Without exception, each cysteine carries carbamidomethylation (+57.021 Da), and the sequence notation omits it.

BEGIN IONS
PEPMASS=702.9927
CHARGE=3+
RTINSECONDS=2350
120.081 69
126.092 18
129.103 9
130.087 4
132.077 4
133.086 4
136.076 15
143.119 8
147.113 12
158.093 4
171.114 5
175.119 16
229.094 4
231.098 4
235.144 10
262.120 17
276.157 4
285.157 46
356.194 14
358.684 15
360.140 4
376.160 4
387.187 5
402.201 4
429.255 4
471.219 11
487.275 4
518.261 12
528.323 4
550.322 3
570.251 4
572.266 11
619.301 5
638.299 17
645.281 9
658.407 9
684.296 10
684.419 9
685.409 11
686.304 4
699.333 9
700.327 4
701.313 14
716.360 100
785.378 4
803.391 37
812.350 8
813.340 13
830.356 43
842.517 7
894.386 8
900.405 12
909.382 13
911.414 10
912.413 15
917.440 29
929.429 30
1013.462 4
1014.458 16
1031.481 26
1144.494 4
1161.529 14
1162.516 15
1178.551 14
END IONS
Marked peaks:
m/z 147.113: y1 +K
m/z 276.157: y2 +E
m/z 518.261: y4 +NQ
m/z 619.301: y5 +T
m/z 716.360: y6 +P
m/z 358.684: y6++
m/z 803.391: y7 +S
m/z 402.201: y7++
m/z 917.440: y8 +N
m/z 1031.481: y9 +N
m/z 1178.551: y10 +F
m/z 285.157: b2 +[+42.0106]-NK
m/z 356.194: b3 +A
m/z 471.219: b4 +D
m/z 572.266: b5 +T
m/z 701.313: b6 +E
m/z 830.356: b7 +E
m/z 929.429: b8 +V
m/z 129.103: y1-H2O
m/z 130.087: y1-NH3
m/z 387.187: y3-NH3
m/z 699.333: y6-NH3
m/z 785.378: y7-H2O
m/z 900.405: y8-NH3
m/z 1013.462: y9-H2O
m/z 1014.458: y9-NH3
m/z 1161.529: y10-NH3
m/z 684.296: b6-NH3
m/z 812.350: b7-H2O
m/z 813.340: b7-NH3
m/z 911.414: b8-H2O
m/z 229.094: internal-NN
m/z 231.098: internal-TE
m/z 262.120: internal-FN
m/z 360.140: internal-TEE
m/z 570.251: internal-PTNQE
m/z 120.081: immonium F
Assignment: [+42.0106]-NKADTEEVFNNSPTNQEK
Match probability: 99%
Monoisotopic mass: 2105.9502 Da
Precursor mass error: +2.9 ppm
Intensity explained: 74%
Protein: Probable methyltransferase-like protein 25 (METTL25, Q8N6Q8)
Protein's organism: Homo sapiens
Precursor neutral mass: 2105.956 Da

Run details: The specimen is from Homo sapiens. The digest was prepared with trypsin. Fragmentation | HCD.